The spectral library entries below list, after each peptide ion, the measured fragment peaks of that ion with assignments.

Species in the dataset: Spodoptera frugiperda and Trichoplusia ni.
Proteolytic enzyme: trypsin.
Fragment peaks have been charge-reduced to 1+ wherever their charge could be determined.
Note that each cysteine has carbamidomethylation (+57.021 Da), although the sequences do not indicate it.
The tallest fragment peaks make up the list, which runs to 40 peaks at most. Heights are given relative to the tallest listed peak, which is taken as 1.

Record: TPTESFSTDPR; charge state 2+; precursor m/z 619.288
    147.112   0.011
    171.113   0.078 a_2
    175.119   0.057 y_1
    199.108   0.058 b_2
    202.082   0.014
    203.102   0.013
    213.088   0.011 int DP
    220.189   0.011
    250.117   0.012
    254.163   0.013 y_2-H2O
    255.143   0.016 y_2-NH3
    272.172   1.000 y_2
    300.156   0.014 b_3
    310.139   0.013 int PTE-H2O
    328.148   0.016 int PTE
    429.200   0.044 b_4
    498.220   0.018 b_5-H2O
    515.331   0.014
    516.233   0.040 b_5
    543.324   0.039
    554.831   0.012
    568.769   0.012 y_10++
    575.284   0.139 y_5
    586.832   0.040
    601.336   0.012
    637.451   0.010
    645.291   0.017 b_6-H2O
    659.355   0.022
    676.796   0.012
    714.309   0.012
    722.347   0.021 y_6
    755.414   0.019
    758.424   0.015
    809.378   0.118 y_7
    865.367   0.038
    921.476   0.015
    938.421   0.053 y_8
    948.392   0.036 b_9-H2O
    966.407   0.132 b_9
    1039.471   0.146 y_9
Estimated confidence: confident

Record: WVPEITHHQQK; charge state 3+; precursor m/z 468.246
    129.103   0.068 y_1-H2O
    130.065   0.075
    132.081   0.043
    147.113   0.036 y_1
    159.092   0.131 W immonium
    170.060   0.095
    186.128   0.126
    187.087   0.093
    199.108   0.125 int PE-CO
    213.139   0.104
    227.103   0.238 int PE
    241.134   0.262
    258.161   0.608 a_2
    269.130   0.082
    286.156   0.077 b_2
    340.186   0.060 int PEI
    385.222   0.038 y_3-H2O
    386.212   0.117
    403.232   0.038 y_3
    422.215   0.052
    540.289   0.191 y_4
    550.289   0.113 y_9-H2O++
    550.781   0.081 y_9-NH3++
    578.293   0.040 int PEITH
    664.304   0.053
    677.348   0.119 y_5
    707.344   0.040
    715.352   0.063 int PEITHH
    778.396   0.240 y_6
    843.415   0.057
    874.438   0.046
    891.481   0.312 y_7
    916.463   0.042
    971.457   0.036
    971.468   0.070
    1002.511   0.056 y_8-H2O
    1020.525   0.216 y_8
    1117.576   1.000 y_9
    1158.585   0.037
    1216.646   0.039 y_10
Estimated confidence: confident

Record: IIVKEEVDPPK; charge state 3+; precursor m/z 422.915
    129.102   0.363 y_1-H2O
    130.086   0.103 y_1-NH3
    147.113   0.178 y_1
    153.077   0.069
    181.073   0.056
    185.165   0.077
    195.113   0.031 int PP
    199.181   0.332 a_2
    211.144   0.028
    213.123   0.038
    218.150   0.068
    226.154   0.043 y_2-H2O
    227.176   0.063 b_2
    228.170   0.042 int VK
    244.166   0.219 y_2
    257.140   0.050
    260.198   0.060
    285.136   0.044
    331.234   0.036
    341.218   1.000 y_3
    359.120   0.039
    368.135   0.053
    469.183   0.029
    471.195   0.028
    486.257   0.043 int VKEE
    497.177   0.155
    517.299   0.063
    584.277   0.053
    601.283   0.213
    610.263   0.065
    618.306   0.183
    664.364   0.139
    684.352   0.032 y_6
    700.354   0.148
    731.398   0.095
    732.390   0.064
    801.425   0.196
    813.406   0.252 y_7
    827.404   0.151
    941.497   0.091 y_8
Estimated confidence: confident

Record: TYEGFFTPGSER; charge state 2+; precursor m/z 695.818
    129.102   0.107
    131.082   0.138
    136.076   0.241 Y immonium
    147.112   0.099
    187.145   0.252
    204.134   0.288
    215.139   0.283
    231.098   0.285
    237.124   0.445 a_2
    241.082   0.262
    259.092   0.189
    265.119   0.156 b_2
    290.113   0.093
    319.140   0.643
    360.192   0.396
    377.217   0.093
    381.141   0.491
    390.214   0.481
    399.150   0.274
    452.212   0.137
    482.204   1.000
    486.222   0.107
    501.245   0.132
    519.254   0.235
    536.287   0.105
    545.270   0.231 y_5
    621.307   0.108
    646.317   0.159 y_6
    648.299   0.236
    761.383   0.294
    793.382   0.355 y_7
    833.400   0.158
    858.406   0.109
    875.427   0.589
    940.453   0.146 y_8
    974.502   0.283
    997.477   0.493 y_9
    1126.517   0.436 y_10
    1132.561   0.221
    1177.553   0.127
Estimated confidence: confident

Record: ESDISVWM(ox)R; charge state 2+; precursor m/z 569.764
    136.076   0.306
    147.112   0.050
    147.385   0.042
    147.422   0.058
    171.076   0.054
    175.119   0.076 y_1
    178.210   0.079
    181.060   0.060
    187.107   0.314
    189.087   0.050 a_2
    196.145   0.061
    199.071   0.077 b_2-H2O
    201.123   0.091
    206.900   0.050
    207.114   0.061
    215.103   0.058
    230.395   0.043
    314.099   0.093 b_3-H2O
    332.108   0.088 b_3
    364.330   0.044
    378.167   0.065
    390.211   0.096
    399.187   0.081
    444.237   0.232 y_3-CH4SO
    476.572   0.051
    491.259   0.225
    508.234   0.264 y_3
    543.305   0.174 y_4-CH4SO
    604.343   0.089
    607.303   0.197 y_4
    630.336   0.727 y_5-CH4SO
    691.374   0.541
    694.333   1.000 y_5
    743.415   0.079 y_6-CH4SO
    762.405   0.394
    858.448   0.176 y_7-CH4SO
    859.602   0.054
    922.443   0.098 y_7
    925.469   0.293
    1137.637   0.437
Estimated confidence: confident

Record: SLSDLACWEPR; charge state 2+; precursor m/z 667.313
    120.081   0.041
    149.045   0.017
    167.055   0.017
    173.129   0.623 a_2
    175.119   0.032 y_1
    201.123   0.247 b_2
    203.066   0.041 int SD
    221.084   0.033
    225.043   0.051
    239.095   0.035
    255.146   0.036 y_2-NH3
    269.185   0.016
    270.147   0.016 b_3-H2O
    272.172   0.381 y_2
    285.011   0.036
    288.157   0.050 b_3
    299.062   0.037
    316.150   0.066 int LSD
    341.018   0.116
    355.070   0.148
    359.029   0.398
    385.172   0.080 b_4-H2O
    387.188   0.012 int SDLA
    401.214   0.074 y_3
    403.181   0.095 b_4
    419.001   0.012
    429.088   0.125
    456.213   0.017
    476.163   0.016 int CWE
    488.274   0.013
    498.258   0.034 b_5-H2O
    569.288   0.016 b_6-H2O
    587.297   0.195
    747.326   0.445
    818.362   0.701 y_6
    889.471   0.012
    931.447   0.294 y_7
    1046.472   0.284 y_8
    1115.486   0.027 y_9-H2O
    1133.505   1.000 y_9
Estimated confidence: confident